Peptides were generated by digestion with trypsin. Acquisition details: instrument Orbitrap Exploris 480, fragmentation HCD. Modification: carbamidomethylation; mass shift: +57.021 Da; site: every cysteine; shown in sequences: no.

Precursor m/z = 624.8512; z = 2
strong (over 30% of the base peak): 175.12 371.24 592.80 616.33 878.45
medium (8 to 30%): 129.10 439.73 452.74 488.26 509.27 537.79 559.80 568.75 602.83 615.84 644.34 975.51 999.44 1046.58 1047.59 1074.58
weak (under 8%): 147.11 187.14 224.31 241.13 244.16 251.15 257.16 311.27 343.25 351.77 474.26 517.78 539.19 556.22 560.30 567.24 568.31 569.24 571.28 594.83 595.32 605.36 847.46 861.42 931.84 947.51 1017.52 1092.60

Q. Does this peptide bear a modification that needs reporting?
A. Negative.

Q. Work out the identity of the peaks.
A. 175.12 y1 +R, 644.34 y7, 878.45 y9 +PH, 439.73 y9^2, 517.78 y10^2 +R, 568.31 y11^2 +T, 371.24 b3 +ITR, 452.74 b9^2, 975.51 b10 +A, 488.26 b10^2, 1074.58 b11 +V, 537.79 b11^2, 257.16 y2-NH3, 861.42 y9-NH3, 1017.52 y10-NH3, 509.27 y10-NH3^2, 559.80 y11-NH3^2, 187.14 a2, 343.25 a3, 947.51 a10, 1046.58 a11, 615.84 prec-H2O^2, 616.33 prec-NH3^2

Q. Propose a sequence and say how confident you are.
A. ITRPHGNAGAVR (99%)

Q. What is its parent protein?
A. Large ribosomal subunit protein eL33 (rpl-35A, P49180), residues 88 to 99.

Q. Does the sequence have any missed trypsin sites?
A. Zero.

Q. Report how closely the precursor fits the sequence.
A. The deviation from the calculated m/z of 624.8496 is +2.5 ppm.

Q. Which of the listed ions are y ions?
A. y1, y7, y9, y10 and y11.